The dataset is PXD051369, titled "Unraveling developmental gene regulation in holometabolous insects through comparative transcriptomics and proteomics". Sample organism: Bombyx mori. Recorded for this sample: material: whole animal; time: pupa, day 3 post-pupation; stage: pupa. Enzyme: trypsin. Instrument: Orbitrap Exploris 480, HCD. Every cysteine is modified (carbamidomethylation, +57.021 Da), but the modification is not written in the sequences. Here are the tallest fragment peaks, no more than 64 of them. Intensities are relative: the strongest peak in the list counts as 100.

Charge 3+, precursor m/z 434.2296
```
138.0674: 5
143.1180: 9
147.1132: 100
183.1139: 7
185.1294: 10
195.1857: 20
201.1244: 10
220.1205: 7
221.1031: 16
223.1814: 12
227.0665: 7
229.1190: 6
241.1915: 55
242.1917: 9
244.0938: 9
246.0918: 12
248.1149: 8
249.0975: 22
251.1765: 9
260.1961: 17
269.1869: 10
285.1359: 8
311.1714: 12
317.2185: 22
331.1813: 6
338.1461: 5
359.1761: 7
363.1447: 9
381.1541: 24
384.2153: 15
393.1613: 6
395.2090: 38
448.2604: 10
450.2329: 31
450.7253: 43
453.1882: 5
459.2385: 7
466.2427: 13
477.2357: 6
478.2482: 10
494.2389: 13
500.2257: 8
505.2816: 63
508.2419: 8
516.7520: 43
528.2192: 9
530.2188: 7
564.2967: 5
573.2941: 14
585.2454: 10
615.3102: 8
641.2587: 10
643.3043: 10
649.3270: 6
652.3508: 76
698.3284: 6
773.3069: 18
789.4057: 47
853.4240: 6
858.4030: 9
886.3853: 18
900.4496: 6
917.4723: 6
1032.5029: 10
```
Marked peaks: y1 = 147.1132; y2 = 260.1961; y3 = 317.2185; y4 = 448.2604; y5 = 505.2816; y6 = 652.3508; y7 = 789.4057; y7^2 = 395.2090; y8 = 917.4723; y8^2 = 459.2385; y9 = 1032.5029; y9^2 = 516.7520; y10^2 = 573.2941; b2 = 269.1869; b3 = 384.2153; b5 = 649.3270; b7 = 853.4240; y8-17 = 900.4496; y8-17^2 = 450.7253; y9-17^2 = 508.2419; b2-18 = 251.1765; a2 = 241.1915; int LD-28 = 201.1244; int LD = 229.1190; int DQ = 244.0938; int GMG = 246.0918; int HF = 285.1359; int GMGL = 359.1761; int DQH = 381.1541; int FGMG = 393.1613; int LDQH = 494.2389; int DQHF = 528.2192
Likeliest peptide: [+42.0106]-LLDQHFGMGLK
Probability correct: 0.85
Modified residues: acetylation on the N-terminus | Molecular formula: C59H93N15O16S | Calculated mass: 1299.6645 Da | Precursor mass error: +1.9 ppm | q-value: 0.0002 | Protein match: Heat shock protein 1 (778468, Q1HPN2) | Protein positions: 24-34 | Species: Bombyx mori | Measured neutral mass: 1299.667 Da | Order taken from the database: none